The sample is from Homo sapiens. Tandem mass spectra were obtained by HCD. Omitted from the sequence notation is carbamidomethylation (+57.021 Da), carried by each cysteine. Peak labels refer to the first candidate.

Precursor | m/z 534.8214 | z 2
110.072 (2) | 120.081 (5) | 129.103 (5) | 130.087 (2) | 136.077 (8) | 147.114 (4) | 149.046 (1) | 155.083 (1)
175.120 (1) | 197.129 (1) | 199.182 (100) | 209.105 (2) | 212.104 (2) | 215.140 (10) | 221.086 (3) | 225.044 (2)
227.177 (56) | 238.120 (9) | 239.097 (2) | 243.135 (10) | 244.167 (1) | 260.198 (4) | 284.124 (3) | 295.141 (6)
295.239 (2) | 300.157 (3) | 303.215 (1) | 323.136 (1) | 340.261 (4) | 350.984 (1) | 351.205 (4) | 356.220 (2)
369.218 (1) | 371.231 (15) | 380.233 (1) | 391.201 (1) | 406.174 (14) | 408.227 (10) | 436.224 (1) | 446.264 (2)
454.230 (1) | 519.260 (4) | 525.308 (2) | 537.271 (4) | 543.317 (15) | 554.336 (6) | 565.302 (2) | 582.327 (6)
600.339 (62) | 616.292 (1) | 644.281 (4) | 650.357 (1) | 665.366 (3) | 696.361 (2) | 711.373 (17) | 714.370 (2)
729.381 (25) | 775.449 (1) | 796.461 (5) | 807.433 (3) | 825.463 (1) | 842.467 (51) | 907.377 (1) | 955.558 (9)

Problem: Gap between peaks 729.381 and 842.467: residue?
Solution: They sit 113.086 apart, and that matches leucine or isoleucine (L/I) (residue mass 113.084).

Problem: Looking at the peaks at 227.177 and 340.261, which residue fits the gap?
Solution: Measured gap 113.084 versus residue mass 113.084: a match to leucine or isoleucine (L/I).

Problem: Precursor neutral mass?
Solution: Using (m/z − 1.00728) × 2, the mass is 1067.628 Da.

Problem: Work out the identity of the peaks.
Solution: 147.114 -> y1 | 260.198 -> y2 | 543.317 -> y5 | 600.339 -> y6 | 729.381 -> y7 | 842.467 -> y8 | 955.558 -> y9 | 227.177 -> b2 | 340.261 -> b3 | 129.103 -> y1-H2O | 130.087 -> y1-NH3 | 525.308 -> y5-H2O | 582.327 -> y6-H2O | 711.373 -> y7-H2O | 199.182 -> a2 | 155.083 -> PG internal | 215.140 -> LE-CO internal | 243.135 -> LE internal | 284.124 -> GEP internal | 300.157 -> LEG internal | 356.220 -> LLE internal

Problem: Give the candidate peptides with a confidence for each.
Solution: ILLEGEPGLK, probability 0.95

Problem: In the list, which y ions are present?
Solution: y1, y2, y5, y6, y7, y8 and y9.

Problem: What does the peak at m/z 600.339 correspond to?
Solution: m/z 600.339 = y6; the last 6 residues (GEPGLK), charge 1+.

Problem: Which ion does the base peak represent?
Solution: For m/z 199.182, the assignment is a2: the first 2 residues (IL), charge 1+, minus CO.

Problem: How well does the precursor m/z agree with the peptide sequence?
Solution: From the calculated m/z, 534.8186, an error of +5.2 ppm follows.